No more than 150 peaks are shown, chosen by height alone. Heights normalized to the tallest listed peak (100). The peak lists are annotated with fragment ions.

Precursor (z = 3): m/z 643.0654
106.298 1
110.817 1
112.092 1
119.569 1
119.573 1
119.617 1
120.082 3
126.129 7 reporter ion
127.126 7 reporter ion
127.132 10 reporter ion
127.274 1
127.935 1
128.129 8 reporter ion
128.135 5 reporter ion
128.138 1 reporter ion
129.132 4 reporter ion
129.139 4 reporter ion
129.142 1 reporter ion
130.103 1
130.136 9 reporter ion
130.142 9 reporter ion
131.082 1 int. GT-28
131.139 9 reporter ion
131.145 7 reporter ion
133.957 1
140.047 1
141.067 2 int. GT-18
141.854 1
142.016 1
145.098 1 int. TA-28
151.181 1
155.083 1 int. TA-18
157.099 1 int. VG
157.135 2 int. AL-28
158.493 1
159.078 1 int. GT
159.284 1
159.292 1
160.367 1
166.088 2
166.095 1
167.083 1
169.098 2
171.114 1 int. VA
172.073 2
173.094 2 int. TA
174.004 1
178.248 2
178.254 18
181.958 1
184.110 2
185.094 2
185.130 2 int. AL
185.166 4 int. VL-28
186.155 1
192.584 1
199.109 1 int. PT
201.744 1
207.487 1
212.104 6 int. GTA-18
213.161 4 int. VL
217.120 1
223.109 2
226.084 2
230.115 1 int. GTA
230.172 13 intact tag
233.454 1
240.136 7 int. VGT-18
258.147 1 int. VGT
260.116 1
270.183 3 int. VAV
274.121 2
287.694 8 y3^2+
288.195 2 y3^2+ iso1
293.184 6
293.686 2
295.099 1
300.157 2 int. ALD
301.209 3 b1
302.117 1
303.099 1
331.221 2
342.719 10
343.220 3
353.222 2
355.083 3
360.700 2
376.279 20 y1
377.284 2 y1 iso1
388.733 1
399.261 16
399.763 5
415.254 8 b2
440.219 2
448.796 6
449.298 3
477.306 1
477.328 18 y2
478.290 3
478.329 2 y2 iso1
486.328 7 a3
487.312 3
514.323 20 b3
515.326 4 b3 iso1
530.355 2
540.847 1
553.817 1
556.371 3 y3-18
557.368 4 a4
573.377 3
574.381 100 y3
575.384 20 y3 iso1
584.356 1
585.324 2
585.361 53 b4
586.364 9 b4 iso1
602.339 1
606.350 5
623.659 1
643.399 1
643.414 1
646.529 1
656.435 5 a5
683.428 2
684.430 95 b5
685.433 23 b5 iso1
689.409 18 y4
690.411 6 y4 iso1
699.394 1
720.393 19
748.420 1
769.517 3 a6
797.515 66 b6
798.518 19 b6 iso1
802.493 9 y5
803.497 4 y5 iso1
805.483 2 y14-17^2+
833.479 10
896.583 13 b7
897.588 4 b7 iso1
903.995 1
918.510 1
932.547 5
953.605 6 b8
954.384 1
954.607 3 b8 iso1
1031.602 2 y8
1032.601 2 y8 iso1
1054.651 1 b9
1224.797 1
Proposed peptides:
* [TMT6plex]-ANVAVLVGTALDPTK[TMT6plex] (confidence 0.99)
Mods: a TMT 6/10/11-plex tag on the N-terminus and a TMT 6/10/11-plex tag on K15
Molecular formula: C81[13C]8H153N19[15N]2O25
Precursor mass error: +9.8 ppm
Protein's organism: Desulfitobacterium hafniense

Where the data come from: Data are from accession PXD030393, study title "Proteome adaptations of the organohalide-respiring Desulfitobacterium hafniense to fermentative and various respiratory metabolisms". The material is from Desulfitobacterium hafniense DCB-2. Sample details: strain: DCB-2; material: cells; extract: OFF-Gel peptide fraction; fraction: 05. Proteins were digested with trypsin. Recorded with HCD fragmentation (instrument: Orbitrap Fusion Lumos).